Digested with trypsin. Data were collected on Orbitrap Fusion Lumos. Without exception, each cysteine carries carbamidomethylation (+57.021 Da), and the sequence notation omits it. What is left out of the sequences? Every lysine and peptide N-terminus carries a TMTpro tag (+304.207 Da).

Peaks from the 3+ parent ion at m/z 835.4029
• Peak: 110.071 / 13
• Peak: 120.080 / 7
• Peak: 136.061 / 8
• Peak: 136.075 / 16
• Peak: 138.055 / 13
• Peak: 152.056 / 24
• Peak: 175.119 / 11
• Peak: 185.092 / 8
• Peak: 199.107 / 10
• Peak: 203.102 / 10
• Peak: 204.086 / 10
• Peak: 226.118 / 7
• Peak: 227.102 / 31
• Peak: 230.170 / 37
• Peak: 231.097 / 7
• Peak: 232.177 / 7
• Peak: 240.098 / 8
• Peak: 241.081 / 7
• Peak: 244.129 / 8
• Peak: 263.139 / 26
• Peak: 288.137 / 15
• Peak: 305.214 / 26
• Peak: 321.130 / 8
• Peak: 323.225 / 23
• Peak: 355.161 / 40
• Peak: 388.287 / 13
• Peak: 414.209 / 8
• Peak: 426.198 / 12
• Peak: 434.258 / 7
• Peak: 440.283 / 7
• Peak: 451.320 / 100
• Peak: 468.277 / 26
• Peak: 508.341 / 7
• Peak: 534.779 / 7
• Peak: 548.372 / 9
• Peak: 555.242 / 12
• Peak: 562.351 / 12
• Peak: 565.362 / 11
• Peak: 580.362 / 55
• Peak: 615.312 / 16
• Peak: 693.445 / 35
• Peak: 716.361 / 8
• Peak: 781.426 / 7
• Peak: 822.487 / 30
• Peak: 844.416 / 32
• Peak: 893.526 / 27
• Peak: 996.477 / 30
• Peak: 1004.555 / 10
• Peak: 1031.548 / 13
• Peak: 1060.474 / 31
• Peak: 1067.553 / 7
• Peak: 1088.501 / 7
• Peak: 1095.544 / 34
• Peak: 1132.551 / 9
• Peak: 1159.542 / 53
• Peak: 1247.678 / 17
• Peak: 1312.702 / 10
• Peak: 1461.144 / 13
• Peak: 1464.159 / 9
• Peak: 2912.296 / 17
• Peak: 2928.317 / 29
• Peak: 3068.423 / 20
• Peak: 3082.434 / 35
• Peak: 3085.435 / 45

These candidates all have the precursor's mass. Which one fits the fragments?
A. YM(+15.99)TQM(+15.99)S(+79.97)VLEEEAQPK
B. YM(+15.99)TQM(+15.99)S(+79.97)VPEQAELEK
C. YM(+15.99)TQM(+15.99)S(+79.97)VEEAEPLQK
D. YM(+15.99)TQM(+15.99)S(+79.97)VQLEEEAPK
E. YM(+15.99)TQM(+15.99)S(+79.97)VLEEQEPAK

Which one? B, YM(+15.99)TQM(+15.99)S(+79.97)VPEQAELEK. The matched b and y ions number 7 for A, 10 for B, 6 for C, 7 for D and 6 for E.

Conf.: confident
Peak assignments: {"imm(Y)": 136.075, "intact tag": 305.214, "int(PEQ)": 355.161, "int(PEQA)": 426.198, "a1": 440.283, "y1": 451.320, "b1": 468.277, "int(PEQAE)": 555.242, "y2-H2O": 562.351, "y2": 580.362, "b2": 615.312, "y3": 693.445, "b3": 716.361, "y4": 822.487, "b4": 844.416, "y5": 893.526, "y6-NH3": 1004.555, "b6-H3PO4": 1060.474, "b7-H3PO4": 1159.542, "y8": 1247.678}